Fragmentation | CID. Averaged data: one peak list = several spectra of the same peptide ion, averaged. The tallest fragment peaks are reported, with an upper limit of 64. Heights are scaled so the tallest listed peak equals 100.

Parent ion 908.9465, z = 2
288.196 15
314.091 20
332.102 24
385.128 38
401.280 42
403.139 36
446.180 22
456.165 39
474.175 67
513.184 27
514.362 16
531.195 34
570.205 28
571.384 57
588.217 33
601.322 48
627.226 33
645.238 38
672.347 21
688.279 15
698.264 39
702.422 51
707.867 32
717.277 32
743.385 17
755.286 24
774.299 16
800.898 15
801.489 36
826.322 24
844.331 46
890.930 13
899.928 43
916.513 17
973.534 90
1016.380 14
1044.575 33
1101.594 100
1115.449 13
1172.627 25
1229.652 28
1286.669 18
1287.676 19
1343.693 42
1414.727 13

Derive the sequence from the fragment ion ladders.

The precursor at m/z 908.9465 with charge 2+ has a neutral mass of 1815.878 Da.

y ladder from the C-terminus, baseline water + proton = 19.018:
y2 288.196: +269.178 = perhaps L/I + R (order unknown)
y3 401.280: +113.084 = L/I
y4 514.362: +113.082 = L/I
y5 571.384: +57.022 = G
y6 702.422: +131.038 = M
y7 801.489: +99.067 = V
y8 916.513: +115.024 = D
y9 973.534: +57.021 = G
y10 1044.575: +71.041 = A
y11 1101.594: +57.019 = G
y12 1172.627: +71.033 = A
y13 1229.652: +57.025 = G
y14 1286.669: +57.017 = G
y15 1343.693: +57.024 = G
y16 1414.727: +71.034 = A
What is left from the last y ion to MH+: 402.16 = a gap (residues unknown)

Reading the b ions from the N-terminus, with a proton (1.007) as the start:
b ion 332.102: +331.095 = a gap (residues unknown)
b ion 403.139: +71.037 = A
b ion 474.175: +71.036 = A
b ion 531.195: +57.020 = G
b ion 588.217: +57.022 = G
b ion 645.238: +57.021 = G
b ion 844.331: +199.093 = perhaps A + Q (order unknown)
b ion 1016.380: +172.049 = perhaps D + G (order unknown)
b ion 1115.449: +99.069 = V

That gives <331.095>AAGGGAGAGDVMGLL<269.178>; these steps do not settle the rest. L = Leu or Ile.

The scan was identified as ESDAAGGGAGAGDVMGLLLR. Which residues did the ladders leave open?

ESD accounts for the 331.095 gap (calc. 331.102).
LR accounts for the 269.178 gap (calc. 269.185).
Its calculated mass is 1815.879 Da, and the precursor gives 1815.878.

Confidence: 0.99
Fragment assignments:
288.196	y(2)
314.091	b(3)-H2O
332.102	b(3)
385.128	b(4)-H2O
401.280	y(3)
403.139	b(4)
446.180	a(5)
456.165	b(5)-H2O
474.175	b(5)
513.184	b(6)-H2O
514.362	y(4)
531.195	b(6)
570.205	b(7)-H2O
571.384	y(5)
588.217	b(7)
627.226	b(8)-H2O
645.238	b(8)
672.347	y(15)++
698.264	b(9)-H2O
702.422	y(6)
707.867	y(16)++
743.385	y(17)++
755.286	b(10)-H2O
800.898	y(18)++
801.489	y(7)
826.322	b(11)-H2O
844.331	b(11)
899.928	prec-H2O++
916.513	y(8)
973.534	y(9)
1016.380	b(13)
1044.575	y(10)
1101.594	y(11)
1115.449	b(14)
1172.627	y(12)
1229.652	y(13)
1286.669	y(14)
1287.676	y(14) iso1
1343.693	y(15)
1414.727	y(16)